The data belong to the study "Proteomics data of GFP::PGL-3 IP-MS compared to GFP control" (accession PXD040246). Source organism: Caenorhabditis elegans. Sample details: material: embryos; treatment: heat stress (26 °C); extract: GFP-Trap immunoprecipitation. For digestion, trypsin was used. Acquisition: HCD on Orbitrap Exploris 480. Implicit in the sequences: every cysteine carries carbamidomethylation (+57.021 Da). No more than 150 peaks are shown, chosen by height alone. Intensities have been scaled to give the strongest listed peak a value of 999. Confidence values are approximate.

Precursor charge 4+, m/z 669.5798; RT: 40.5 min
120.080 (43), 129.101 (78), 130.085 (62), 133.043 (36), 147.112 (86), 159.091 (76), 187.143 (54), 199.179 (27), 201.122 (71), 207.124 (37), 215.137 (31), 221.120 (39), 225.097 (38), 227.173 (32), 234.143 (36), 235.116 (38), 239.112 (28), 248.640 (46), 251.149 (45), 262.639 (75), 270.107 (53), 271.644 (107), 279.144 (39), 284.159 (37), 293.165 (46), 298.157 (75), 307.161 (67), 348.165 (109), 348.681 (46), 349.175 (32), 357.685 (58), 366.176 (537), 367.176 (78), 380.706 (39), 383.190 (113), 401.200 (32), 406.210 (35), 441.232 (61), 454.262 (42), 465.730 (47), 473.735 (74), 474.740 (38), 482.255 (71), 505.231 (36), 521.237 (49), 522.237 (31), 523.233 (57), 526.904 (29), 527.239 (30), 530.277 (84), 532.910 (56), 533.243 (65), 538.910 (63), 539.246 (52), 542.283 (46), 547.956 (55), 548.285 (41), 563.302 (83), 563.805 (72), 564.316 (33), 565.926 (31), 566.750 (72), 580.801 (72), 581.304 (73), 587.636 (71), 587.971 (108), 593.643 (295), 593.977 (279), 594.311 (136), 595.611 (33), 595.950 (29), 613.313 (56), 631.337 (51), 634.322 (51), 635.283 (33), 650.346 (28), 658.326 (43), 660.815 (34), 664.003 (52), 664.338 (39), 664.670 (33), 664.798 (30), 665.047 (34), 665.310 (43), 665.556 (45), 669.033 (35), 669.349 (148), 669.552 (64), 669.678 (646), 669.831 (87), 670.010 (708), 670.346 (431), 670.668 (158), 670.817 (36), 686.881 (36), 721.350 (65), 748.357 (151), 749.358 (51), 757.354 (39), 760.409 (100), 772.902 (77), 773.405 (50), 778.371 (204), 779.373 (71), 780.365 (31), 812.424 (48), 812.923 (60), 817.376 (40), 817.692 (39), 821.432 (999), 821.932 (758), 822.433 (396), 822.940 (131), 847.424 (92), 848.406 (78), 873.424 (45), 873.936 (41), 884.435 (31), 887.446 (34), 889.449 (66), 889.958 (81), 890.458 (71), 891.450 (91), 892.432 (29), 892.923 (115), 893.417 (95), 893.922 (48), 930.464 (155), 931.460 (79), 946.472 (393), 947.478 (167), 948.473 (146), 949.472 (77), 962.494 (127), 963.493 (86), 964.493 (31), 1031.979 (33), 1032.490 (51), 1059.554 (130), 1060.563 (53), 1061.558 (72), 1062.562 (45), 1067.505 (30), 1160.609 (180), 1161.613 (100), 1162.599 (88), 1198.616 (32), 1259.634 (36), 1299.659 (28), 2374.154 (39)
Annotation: 120.080 immonium F, 129.101 y1-H2O, 130.085 y1-NH3, 133.043 immonium C(cam), 147.112 y1, 221.120 b3++, 262.639 b4-H2O++, 271.644 b4++, 298.157 b5-H2O++, 307.161 b5++, 348.681 b6-H2O++, 349.175 b6-NH3++, 357.685 b6++, 401.200 b7++, 406.210 y3, 441.232 b3, 505.231 b13+++, 521.237 y4, 522.237 y4 iso1, 523.233 b9++, 538.910 b14+++, 539.246 b14+++ iso1, 542.283 b4, 566.750 b10++, 595.611 b16+++, 595.950 b16+++ iso1, 613.313 b5, 634.322 y5, 650.346 y12++, 665.310 prec-NH3++++, 665.556 prec-NH3++++ iso1, 721.350 y6, 778.371 y7, 779.373 y7 iso1, 848.406 b15-H2O++, 873.424 y16++, 891.450 y8, 892.432 prec+++, 892.923 b16++, 893.417 b16++ iso1, 893.922 b16++ iso2, 962.494 y9, 963.493 y9 iso1, 964.493 y9 iso2, 1031.979 y19++, 1061.558 y10, 1062.562 y10 iso1, 1067.505 y20++, 1162.599 y11, 1299.659 y12
Putative IDs:
  RFHTATSEDSMLHTVAIGSLDCVK 99%
PTMs: only the fixed ones; Molecular formula: C113H183N33O38S2; Calculated monoisotopic mass: 2674.2843 Da; Mass error: +2.2 ppm; From protein: DnaJ homolog subfamily C member 10 (dnj-27, Q9XWE1); Residues: 479-502; Species: Caenorhabditis elegans; Stretches of unproven order: R1-H3, M11-L12, C22-V23